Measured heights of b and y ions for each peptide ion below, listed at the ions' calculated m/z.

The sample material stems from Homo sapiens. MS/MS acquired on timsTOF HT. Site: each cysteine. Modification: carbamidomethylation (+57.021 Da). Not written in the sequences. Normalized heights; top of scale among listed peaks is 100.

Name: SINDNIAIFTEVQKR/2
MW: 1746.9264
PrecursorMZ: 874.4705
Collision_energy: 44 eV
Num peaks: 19
201.123 67 b2
303.214 29 y2
315.166 100 b3
430.193 64 b4
431.272 14 y3
530.341 16 y4
544.236 47 b5
657.320 58 b6
659.383 15 y5
728.357 62 b7
760.431 32 y6
841.441 26 b8
907.500 63 y7
1020.584 37 y8
1091.621 73 y9
1204.705 29 y10
1318.748 17 y11
1433.775 28 y12
1547.818 12 y13

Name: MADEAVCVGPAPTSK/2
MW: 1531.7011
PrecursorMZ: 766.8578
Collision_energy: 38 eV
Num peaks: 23
234.145 10 y2
318.112 31 b3
335.193 15 y3
432.245 100 y4
447.154 35 b4
503.282 16 y5
518.192 54 b5
600.335 48 y6
617.260 48 b6
657.357 60 y7
756.425 38 y8
777.291 20 b7
876.359 16 b8
916.456 75 y9
933.380 16 b9
1015.524 33 y10
1086.561 21 y11
1101.470 15 b11
1215.604 17 y12
1299.571 8 b13
1330.631 15 y13
1386.603 17 b14
1401.668 7 y14

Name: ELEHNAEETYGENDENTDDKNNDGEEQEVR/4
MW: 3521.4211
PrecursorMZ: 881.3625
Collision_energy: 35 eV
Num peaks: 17
274.187 72 y2
403.230 61 y3
527.228 78 b9^2
608.759 100 b10^2
774.332 80 y13^2
789.374 30 y6
823.358 44 b7
846.395 43 y7
880.848 54 b15^2
881.877 57 y15^2
937.869 52 b16^2
952.401 31 b8
1053.448 31 b9
1060.934 77 y18^2
1125.455 66 y19^2
1153.966 59 y20^2
1189.508 34 y10

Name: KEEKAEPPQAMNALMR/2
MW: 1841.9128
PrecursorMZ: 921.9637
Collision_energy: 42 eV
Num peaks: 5
419.243 49 y3
586.320 66 b5
715.362 100 b6
1128.565 52 y10
1424.684 48 b13

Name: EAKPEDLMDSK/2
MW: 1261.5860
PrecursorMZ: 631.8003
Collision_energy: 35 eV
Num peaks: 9
234.145 78 y2
349.172 48 y3
593.296 100 y5
708.323 92 y6
837.366 30 y7
934.419 22 y8
1029.456 38 b9
1116.488 44 b10
1133.551 26 y10

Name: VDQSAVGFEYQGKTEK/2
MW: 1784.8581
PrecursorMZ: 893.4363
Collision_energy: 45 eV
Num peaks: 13
343.161 26 b3
377.203 100 y3
430.193 54 b4
501.230 22 b5
505.298 48 y4
562.320 59 y5
600.299 50 b6
853.441 32 y7
933.431 32 b9
982.484 50 y8
1186.574 32 y10
1224.553 34 b11
1285.642 52 y11

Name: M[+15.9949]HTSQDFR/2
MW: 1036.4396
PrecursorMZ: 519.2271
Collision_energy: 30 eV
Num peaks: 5
322.187 85 y2
386.149 100 b3
437.214 55 y3
652.305 66 y5
753.353 45 y6